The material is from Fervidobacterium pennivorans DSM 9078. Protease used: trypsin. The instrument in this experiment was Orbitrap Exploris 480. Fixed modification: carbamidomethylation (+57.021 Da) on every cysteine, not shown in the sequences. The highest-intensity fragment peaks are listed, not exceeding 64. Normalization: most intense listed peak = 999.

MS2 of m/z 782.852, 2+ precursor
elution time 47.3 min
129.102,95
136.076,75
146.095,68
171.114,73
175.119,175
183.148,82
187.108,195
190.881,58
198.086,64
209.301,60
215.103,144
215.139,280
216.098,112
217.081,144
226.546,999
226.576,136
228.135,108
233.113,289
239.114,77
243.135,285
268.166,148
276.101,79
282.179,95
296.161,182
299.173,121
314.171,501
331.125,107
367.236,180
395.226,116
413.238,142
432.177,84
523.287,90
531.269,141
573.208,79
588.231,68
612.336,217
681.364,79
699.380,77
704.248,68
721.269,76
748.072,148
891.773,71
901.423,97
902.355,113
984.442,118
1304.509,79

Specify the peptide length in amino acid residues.
Its length is 15 residues.

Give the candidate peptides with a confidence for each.
ELAVQASSDTNTDVD
Confidence in the match: very strong, 99%

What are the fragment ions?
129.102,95 [?]
136.076,75 [?]
146.095,68 [?]
171.114,73 [?]
175.119,175 [?]
183.148,82 [?]
187.108,195 [?]
190.881,58 [?]
198.086,64 [?]
209.301,60 [?]
215.103,144 [y2-H2O]
215.139,280 [a2]
216.098,112 [?]
217.081,144 [?]
226.546,999 [?]
226.576,136 [?]
228.135,108 [?]
233.113,289 [y2]
239.114,77 [?]
243.135,285 [b2]
268.166,148 [?]
276.101,79 [?]
282.179,95 [?]
296.161,182 [b3-H2O]
299.173,121 [internal-AVQ]
314.171,501 [b3]
331.125,107 [internal-DTN]
367.236,180 [?]
395.226,116 [b4-H2O]
413.238,142 [b4]
432.177,84 [?]
523.287,90 [b5-H2O]
531.269,141 [?]
573.208,79 [?]
588.231,68 [?]
612.336,217 [b6]
681.364,79 [b7-H2O]
699.380,77 [?]
704.248,68 [?]
721.269,76 [?]
748.072,148 [?]
891.773,71 [?]
901.423,97 [b9]
902.355,113 [?]
984.442,118 [?]
1304.509,79 [?]

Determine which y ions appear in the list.
y2.

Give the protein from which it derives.
Flagellin (Ferpe_1849, H9UEF6), residues 92 to 106.

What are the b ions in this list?
b2, b3, b4, b6 and b9.

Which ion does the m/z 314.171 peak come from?
The ion at m/z 314.171 is b3, corresponding to the first 3 residues (ELA), charge 1+.